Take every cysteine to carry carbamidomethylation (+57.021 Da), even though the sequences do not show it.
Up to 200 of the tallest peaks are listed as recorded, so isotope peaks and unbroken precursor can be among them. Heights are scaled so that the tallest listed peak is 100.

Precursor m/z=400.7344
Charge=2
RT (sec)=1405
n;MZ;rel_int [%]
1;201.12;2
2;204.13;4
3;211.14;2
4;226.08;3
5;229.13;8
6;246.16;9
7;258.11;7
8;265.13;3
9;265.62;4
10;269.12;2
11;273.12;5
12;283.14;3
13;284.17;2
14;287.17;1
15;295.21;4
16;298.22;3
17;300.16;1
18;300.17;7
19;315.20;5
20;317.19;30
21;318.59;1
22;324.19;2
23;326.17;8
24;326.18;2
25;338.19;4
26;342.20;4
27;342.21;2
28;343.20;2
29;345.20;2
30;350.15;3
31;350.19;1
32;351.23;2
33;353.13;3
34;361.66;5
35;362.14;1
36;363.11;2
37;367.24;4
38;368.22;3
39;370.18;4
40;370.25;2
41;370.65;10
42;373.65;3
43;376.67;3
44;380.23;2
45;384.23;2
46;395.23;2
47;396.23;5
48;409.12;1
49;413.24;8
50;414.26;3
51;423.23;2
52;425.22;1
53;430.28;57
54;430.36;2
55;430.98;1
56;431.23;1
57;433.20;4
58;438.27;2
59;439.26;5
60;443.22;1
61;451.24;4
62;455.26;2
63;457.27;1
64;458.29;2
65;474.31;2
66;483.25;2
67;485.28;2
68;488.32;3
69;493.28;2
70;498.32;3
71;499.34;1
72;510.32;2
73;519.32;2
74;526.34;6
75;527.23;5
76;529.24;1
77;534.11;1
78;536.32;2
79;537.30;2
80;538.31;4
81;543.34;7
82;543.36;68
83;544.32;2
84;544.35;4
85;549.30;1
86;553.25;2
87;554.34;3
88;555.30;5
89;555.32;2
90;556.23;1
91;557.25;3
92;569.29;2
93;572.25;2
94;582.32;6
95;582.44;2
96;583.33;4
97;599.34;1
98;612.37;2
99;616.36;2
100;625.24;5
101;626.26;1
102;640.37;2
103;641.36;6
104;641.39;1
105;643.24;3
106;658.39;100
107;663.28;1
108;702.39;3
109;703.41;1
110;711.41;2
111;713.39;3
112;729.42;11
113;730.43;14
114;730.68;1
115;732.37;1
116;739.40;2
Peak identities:
m/z 229.13: y2-NH3
m/z 246.16: y2
m/z 258.11: b3
m/z 298.22: LLA internal
m/z 300.16: ADL internal
m/z 300.17: y3-NH3
m/z 317.19: y3
m/z 413.24: y4-NH3
m/z 430.28: y4
m/z 526.34: y5-NH3
m/z 537.30: b6-H2O
m/z 543.36: y5
m/z 640.37: y6-H2O
m/z 641.36: y6-NH3
m/z 658.39: y6
m/z 711.41: y7-H2O
m/z 729.42: y7
Likeliest peptide: AADLLAAR
Reliability: secure
Other possibilities: none
Precursor mass error: -1.2 ppm; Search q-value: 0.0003; From protein: 1-deoxy-D-xylulose-5-phosphate synthase (dxs, B8GXC4); Position in protein: 521-528; Precursor neutral mass: 799.454 Da; Residues whose order the peaks leave open: A7-R8

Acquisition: The biological source of the sample is Caulobacter vibrioides NA1000. Sample conditions: strain: NA1000; medium: PYE. Enzyme used for proteolysis: trypsin. Instrument = timsTOF Pro.